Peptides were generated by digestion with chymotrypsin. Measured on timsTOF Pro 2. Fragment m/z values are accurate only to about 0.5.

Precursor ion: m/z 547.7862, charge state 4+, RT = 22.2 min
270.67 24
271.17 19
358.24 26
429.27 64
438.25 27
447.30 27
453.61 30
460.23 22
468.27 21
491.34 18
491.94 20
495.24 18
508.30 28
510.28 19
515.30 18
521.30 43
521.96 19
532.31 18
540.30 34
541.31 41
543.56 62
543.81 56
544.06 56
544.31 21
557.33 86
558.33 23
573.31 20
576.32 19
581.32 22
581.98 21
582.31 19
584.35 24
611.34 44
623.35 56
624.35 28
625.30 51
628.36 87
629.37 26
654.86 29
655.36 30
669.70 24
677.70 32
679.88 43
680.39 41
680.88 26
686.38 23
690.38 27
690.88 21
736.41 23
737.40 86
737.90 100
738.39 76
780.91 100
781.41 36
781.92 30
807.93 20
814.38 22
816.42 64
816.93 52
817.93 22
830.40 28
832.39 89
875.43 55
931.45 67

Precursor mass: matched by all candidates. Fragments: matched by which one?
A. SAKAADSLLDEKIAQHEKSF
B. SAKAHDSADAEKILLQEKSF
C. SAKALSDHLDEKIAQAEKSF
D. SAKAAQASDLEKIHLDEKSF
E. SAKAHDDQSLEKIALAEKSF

D, sequence SAKAAQASDLEKIHLDEKSF. Matching b and y ions: 6 for A, 5 for B, 12 for C, 23 for D and 8 for E.

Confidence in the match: very high, 99%
Ions assigned: [(780.91, "y13^2"), (628.36, "b7"), (557.33, "b6"), (737.40, "y12^2"), (738.39, "y6"), (429.27, "b5"), (816.42, "y14^2"), (543.56, "parent-H2O^4"), (623.35, "y10^2"), (875.43, "y7"), (625.30, "y5"), (611.34, "y16^3 or b7-NH3"), (679.88, "y11^2"), (540.30, "b6-NH3"), (677.70, "y18^3"), (830.40, "b9"), (629.37, "b7 iso1"), (358.24, "b4"), (558.33, "b6 iso1"), (510.28, "y4")]